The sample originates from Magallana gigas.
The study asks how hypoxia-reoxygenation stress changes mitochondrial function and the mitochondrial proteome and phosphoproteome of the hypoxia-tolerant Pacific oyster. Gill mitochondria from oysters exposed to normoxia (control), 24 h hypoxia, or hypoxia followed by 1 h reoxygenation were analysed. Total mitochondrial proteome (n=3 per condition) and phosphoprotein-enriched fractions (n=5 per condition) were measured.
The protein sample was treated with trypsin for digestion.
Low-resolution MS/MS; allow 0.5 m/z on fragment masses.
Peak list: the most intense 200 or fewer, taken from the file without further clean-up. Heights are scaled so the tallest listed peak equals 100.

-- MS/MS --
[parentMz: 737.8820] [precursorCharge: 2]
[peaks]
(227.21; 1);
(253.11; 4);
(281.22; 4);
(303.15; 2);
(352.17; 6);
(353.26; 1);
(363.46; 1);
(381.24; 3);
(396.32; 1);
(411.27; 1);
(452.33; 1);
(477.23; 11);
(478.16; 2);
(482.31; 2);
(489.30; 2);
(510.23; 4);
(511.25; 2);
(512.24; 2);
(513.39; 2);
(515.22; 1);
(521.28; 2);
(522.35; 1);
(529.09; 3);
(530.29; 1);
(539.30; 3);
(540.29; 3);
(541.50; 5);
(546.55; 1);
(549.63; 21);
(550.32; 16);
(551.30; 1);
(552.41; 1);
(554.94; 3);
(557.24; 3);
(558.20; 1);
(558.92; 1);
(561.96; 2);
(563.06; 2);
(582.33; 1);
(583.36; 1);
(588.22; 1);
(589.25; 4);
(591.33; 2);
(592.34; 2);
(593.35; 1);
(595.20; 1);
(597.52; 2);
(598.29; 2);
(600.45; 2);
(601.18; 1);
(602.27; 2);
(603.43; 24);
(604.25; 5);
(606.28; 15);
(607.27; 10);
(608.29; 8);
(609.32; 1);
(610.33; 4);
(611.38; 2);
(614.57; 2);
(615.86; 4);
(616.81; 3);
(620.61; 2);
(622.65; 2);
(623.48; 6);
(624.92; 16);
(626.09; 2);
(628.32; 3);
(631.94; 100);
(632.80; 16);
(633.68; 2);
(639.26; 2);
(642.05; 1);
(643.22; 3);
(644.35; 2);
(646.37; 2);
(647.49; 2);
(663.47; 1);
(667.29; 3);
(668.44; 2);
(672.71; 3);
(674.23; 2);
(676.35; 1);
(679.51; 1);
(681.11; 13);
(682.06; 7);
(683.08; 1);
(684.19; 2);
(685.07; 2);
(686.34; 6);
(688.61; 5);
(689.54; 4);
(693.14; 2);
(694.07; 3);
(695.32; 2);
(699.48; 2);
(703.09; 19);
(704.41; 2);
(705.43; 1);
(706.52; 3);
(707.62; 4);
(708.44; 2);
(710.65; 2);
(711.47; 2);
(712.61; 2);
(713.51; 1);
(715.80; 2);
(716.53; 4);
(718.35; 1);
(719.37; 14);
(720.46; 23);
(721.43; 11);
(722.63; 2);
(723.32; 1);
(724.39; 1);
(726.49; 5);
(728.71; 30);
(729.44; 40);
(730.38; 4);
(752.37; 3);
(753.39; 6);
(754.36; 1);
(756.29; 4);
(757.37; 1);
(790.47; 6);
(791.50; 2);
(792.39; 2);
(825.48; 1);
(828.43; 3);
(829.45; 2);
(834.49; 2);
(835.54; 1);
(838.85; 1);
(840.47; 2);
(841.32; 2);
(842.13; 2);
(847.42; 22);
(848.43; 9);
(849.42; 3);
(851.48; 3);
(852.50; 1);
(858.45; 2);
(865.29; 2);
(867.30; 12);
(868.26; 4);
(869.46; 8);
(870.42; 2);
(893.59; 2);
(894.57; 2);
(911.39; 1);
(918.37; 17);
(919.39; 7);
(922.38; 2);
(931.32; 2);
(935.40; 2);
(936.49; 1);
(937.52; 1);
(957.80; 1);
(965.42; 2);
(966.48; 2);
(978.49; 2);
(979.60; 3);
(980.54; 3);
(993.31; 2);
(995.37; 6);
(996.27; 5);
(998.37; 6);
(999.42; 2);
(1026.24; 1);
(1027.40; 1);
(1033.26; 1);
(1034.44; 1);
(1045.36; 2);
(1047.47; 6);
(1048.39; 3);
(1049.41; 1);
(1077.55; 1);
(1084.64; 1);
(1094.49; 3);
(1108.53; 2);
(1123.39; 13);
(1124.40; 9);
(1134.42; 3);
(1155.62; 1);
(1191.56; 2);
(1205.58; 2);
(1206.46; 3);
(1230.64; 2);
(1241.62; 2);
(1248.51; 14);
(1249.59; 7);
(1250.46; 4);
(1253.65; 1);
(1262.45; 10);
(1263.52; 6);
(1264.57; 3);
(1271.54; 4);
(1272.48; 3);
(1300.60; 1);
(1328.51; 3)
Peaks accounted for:
- y3, 381.24
- y4, 510.23
- y6, 753.39
- y7, 867.30
- y8, 995.37
- y10(2+), 603.43
- y11, 1262.45
- y11(2+), 631.94
- b10, 1094.49
- b12, 1328.51
- b6-NH3, 591.33
- b7-H2O, 704.41
- prec-H2O(2+), 728.71
- y6 M+1, 754.36
- y7 M+1, 868.26
- y8 M+1, 996.27
- y11 M+1, 1263.52
Matches:
1. VIGPLQNNEEFSK (99%)
Mods: none; Molecular formula: C65H103N17O22; Monoisotopic mass: 1473.7464 Da; Explained intensity: 24%; Bonds covered: 8 of 12; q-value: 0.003; Observed mass: 1473.749 Da